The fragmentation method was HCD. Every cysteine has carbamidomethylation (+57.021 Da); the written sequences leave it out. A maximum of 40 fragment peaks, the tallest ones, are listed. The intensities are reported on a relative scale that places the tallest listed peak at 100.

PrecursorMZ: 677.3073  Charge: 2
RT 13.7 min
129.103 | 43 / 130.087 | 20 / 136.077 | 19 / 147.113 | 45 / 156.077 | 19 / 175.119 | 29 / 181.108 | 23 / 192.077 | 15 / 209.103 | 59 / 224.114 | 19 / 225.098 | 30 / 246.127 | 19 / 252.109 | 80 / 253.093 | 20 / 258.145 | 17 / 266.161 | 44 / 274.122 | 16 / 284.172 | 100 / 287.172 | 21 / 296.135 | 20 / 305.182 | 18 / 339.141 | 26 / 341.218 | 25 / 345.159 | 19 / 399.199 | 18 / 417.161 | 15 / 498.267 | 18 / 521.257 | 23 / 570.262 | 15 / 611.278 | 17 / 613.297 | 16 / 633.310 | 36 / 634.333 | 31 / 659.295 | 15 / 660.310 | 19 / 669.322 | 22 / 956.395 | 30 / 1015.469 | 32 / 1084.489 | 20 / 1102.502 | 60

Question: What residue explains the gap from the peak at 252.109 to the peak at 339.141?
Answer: Difference 87.032, in line with serine (S) (residue mass 87.032).

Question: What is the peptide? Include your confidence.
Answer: (carb)-AHSSSLDDVDHK (very high, 99%)

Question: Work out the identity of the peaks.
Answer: y1-H2O 129.103, y1-NH3 130.087, y1 147.113, a2 224.114, HS internal 225.098, b2 252.109, DH internal 253.093, y2-H2O 266.161, y2 284.172, b3 339.141, y3 399.199, y4 498.267, y11-H2O++ 611.278, y5 613.297, y9 1015.469, y10-H2O 1084.489, y10 1102.502

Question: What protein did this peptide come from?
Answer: Stromal interaction molecule 1 (STIM1, Q13586), residues 397 to 408.